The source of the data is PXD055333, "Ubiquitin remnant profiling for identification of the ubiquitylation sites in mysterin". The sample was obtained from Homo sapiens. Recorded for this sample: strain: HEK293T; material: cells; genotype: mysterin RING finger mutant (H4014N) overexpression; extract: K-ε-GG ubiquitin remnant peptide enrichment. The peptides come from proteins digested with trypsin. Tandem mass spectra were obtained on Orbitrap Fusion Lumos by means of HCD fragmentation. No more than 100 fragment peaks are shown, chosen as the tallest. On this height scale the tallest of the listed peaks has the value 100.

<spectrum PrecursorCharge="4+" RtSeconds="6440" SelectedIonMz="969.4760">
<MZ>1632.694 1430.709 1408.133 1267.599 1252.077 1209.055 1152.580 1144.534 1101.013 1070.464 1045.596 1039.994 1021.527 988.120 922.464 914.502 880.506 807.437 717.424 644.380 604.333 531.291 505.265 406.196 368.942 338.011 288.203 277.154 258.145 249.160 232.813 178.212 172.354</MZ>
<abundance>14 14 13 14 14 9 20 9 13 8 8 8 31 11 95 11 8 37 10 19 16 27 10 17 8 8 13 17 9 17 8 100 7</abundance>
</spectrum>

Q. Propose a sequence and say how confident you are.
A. YLEVVLNTLQQASQAQVDK[GG]SDYDMVDYLNELR
Match confidence: firm
Not ruled out: none close

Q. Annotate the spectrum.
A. [(249.160, "a2"), (277.154, "b2"), (288.203, "y2"), (406.196, "b3"), (505.265, "b4"), (531.291, "y4"), (604.333, "b5"), (644.380, "y5"), (717.424, "b6"), (807.437, "y6"), (914.502, "b8-H2O"), (922.464, "y7"), (1021.527, "y8"), (1045.596, "b9"), (1144.534, "y18²⁺"), (1152.580, "y9"), (1252.077, "y20²⁺"), (1267.599, "y10")]

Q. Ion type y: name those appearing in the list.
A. y2, y4, y5, y6, y7, y8, y9, y10, y18 and y20.

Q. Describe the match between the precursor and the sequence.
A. Theoretical m/z 969.4756; mass error +0.5 ppm.

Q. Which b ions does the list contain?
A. b2, b3, b4, b5, b6 and b9.